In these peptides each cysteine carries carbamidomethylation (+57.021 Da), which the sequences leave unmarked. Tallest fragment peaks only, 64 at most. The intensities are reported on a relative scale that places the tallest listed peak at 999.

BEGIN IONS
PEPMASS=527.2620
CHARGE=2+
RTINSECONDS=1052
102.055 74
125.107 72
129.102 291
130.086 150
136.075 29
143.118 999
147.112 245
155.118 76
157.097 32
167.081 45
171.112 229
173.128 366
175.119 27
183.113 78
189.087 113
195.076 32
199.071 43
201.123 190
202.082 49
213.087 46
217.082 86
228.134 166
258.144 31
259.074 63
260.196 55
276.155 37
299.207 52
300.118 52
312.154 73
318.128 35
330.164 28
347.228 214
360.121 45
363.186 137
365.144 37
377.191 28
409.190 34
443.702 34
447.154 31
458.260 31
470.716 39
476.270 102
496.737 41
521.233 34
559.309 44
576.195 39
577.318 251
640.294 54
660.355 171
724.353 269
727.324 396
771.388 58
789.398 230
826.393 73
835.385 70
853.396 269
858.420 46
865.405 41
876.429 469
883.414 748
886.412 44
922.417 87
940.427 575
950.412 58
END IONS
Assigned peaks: 147.112 (y1 +K), 260.196 (y2 +I), 347.228 (y3 +S), 476.270 (y4 +E), 577.318 (y5 +T), 724.353 (y6 +M[+15.9949]), 853.396 (y7 +E), 940.427 (y8 +S), 470.716 (y8 2+), 201.123 (b2 +LS), 330.164 (b3 +E), 129.102 (y1-H2O), 130.086 (y1-NH3), 458.260 (y4-H2O), 559.309 (y5-H2O), 660.355 (y6-CH4SO), 789.398 (y7-CH4SO), 835.385 (y7-H2O), 876.429 (y8-CH4SO), 922.417 (y8-H2O), 183.113 (b2-H2O), 312.154 (b3-H2O), 173.128 (a2), 300.118 (int(TES-H2O)), 318.128 (int(TES)), 102.055 (imm E)
First choice: LSEM[+15.9949]TESIK (prob. 65%); ISEM[+15.9949]TESIK (prob. 35%)
The sequence fits with Ile and with Leu.
Observed mass: 1052.509 Da

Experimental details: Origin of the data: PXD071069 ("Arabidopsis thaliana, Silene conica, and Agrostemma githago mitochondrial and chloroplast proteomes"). Recorded for this sample: organism: Arabidopsis thaliana; strain: Col-0; material: purified chloroplasts from rosette leaves; time: about 9 weeks after sowing; medium: potting mix, short day (10 h light); extract: PreOmics iST lysis, S-trap tryptic digest. Proteins were subjected to digestion with trypsin. For these measurements the instrument was Q Exactive HF and fragmentation was done by HCD.